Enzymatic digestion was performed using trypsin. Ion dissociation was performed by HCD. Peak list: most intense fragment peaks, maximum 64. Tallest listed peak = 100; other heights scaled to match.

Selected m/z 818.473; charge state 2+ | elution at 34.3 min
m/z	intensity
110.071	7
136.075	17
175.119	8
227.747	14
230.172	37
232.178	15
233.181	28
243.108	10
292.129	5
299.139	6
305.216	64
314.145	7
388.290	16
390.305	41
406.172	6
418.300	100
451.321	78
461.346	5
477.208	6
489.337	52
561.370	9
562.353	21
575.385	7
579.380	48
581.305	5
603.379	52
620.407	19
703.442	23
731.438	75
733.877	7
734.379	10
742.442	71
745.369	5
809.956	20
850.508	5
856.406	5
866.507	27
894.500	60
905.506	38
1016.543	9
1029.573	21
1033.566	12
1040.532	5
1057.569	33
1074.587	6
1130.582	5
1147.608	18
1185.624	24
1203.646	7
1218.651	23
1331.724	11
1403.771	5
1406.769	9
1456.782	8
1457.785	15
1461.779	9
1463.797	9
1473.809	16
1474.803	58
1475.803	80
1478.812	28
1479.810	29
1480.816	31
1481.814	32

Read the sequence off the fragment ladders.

Precursor m/z = 818.473, charge = 2+, neutral mass = 1634.931 Da.

From the C-terminus, the y series, with water plus one proton (19.018) as its origin:
y1 451.321: +432.303 = K(+304.21)
y2 579.380: +128.059 = Q
y3 742.442: +163.062 = Y
y4 905.506: +163.064 = Y
y5 1033.566: +128.060 = Q
y6 1147.608: +114.042 = N
y7 1218.651: +71.043 = A
Interval from the last y ion to the full peptide (MH+): 417.29 = L/I with the terminal +304.21

The b ions, taken from the N-terminus, build up from a proton (1.007):
b1 418.300: +417.293 = L/I with the terminal +304.21
b2 489.337: +71.037 = A
b3 603.379: +114.042 = N
b4 731.438: +128.059 = Q
b5 894.500: +163.062 = Y
b6 1057.569: +163.069 = Y
b7 1185.624: +128.055 = Q
From the last b ion up to MH+ less water: 432.30 = K(+304.21)

The spectrum is assigned to [TMTpro]-LANQYYQK[TMTpro], calculated mass 1634.928 Da. Note that the steps do not separate L from I.

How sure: 99%
Peak labels:
136.08	imm. Y
243.11	int. NQ
292.13	int. QY
305.22	cleaved tag
314.15	int. ANQ
390.31	a1
406.17	int. NQY
418.30	b1
451.32	y1
461.35	a2
477.21	int. ANQY
489.34	b2
561.37	y2-H2O
562.35	y2-NH3
575.39	a3
579.38	y2
603.38	b3
703.44	a4
731.44	b4
742.44	y3
809.96	precursor-NH3^2
866.51	a5
894.50	b5
905.51	y4
1016.54	y5-NH3
1029.57	a6
1033.57	y5
1040.53	b6-NH3
1057.57	b6
1130.58	y6-NH3
1147.61	y6
1185.62	b7
1218.65	y7